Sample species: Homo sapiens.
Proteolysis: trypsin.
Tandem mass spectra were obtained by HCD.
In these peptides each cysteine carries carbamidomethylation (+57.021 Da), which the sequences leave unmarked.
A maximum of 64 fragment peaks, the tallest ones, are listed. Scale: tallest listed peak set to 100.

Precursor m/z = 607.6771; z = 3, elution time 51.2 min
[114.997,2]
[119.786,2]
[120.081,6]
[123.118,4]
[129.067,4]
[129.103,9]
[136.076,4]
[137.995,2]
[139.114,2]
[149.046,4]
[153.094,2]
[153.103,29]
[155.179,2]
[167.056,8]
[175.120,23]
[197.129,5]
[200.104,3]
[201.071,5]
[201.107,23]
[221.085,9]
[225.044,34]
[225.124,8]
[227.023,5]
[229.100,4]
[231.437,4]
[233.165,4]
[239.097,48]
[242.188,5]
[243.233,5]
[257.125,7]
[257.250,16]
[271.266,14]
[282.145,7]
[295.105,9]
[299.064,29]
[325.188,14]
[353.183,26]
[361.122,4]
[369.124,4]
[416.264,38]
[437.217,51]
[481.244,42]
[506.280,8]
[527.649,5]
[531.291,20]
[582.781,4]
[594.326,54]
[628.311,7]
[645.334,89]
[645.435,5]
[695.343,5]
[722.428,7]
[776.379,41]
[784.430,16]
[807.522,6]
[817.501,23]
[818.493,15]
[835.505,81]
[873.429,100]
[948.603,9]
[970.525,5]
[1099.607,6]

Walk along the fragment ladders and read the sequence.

From precursor m/z 607.6771 and charge 3+, the neutral mass comes to 1820.009 Da.

The y series goes from the C-terminus, and its starting value is water plus a proton (19.018):
y1 175.120: +156.102 = R
y3 416.264: +241.144 = perhaps L/I + Q (order unknown)
y4 531.291: +115.027 = D
y5 645.334: +114.043 = N
y6 776.379: +131.045 = M
y7 873.429: +97.050 = P
y9 1099.607: +226.178 = maybe L/I + L/I
Subtract the last y ion from the whole peptide (MH+): 721.41 = a gap (residues unknown)

Stepping through the b ions from the N-terminus, beginning from a proton (1.007):
b(n) 225.124: +224.117 = a gap (residues unknown)
b(n) 282.145: +57.021 = G
b(n) 353.183: +71.038 = A
b(n) 481.244: +128.061 = Q
b(n) 594.326: +113.082 = L/I
b(n) 722.428: +128.102 = K
b(n) 835.505: +113.077 = L/I
b(n) 948.603: +113.098 = L/I

Putting the steps together: {224.117}GAQLKLLPMND{241.144}R. This is not a full sequence. I and L are not distinguished.

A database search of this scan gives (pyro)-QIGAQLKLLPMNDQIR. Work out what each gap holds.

224.117 = (pyro)-QI (calculated 224.116)
241.144 = QI (calculated 241.143)
The peptide's calculated mass is 1819.998 Da.

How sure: 0.99
Peak identities: GA internal = 129.067 | y1 = 175.120 | a2 = 197.129 | AQ internal = 200.104 | PM-CO internal = 201.107 | b2 = 225.124 | PM internal = 229.100 | LK internal = 242.188 | GAQ internal = 257.125 | b3 = 282.145 | a4 = 325.188 | b4 = 353.183 | MND internal = 361.122 | y3 = 416.264 | y7++ = 437.217 | b5 = 481.244 | y4 = 531.291 | b6 = 594.326 | y5-NH3 = 628.311 | y5 = 645.334 | b7 = 722.428 | y6 = 776.379 | b8-H2O = 817.501 | b8 = 835.505 | y7 = 873.429 | b9 = 948.603 | y9 = 1099.607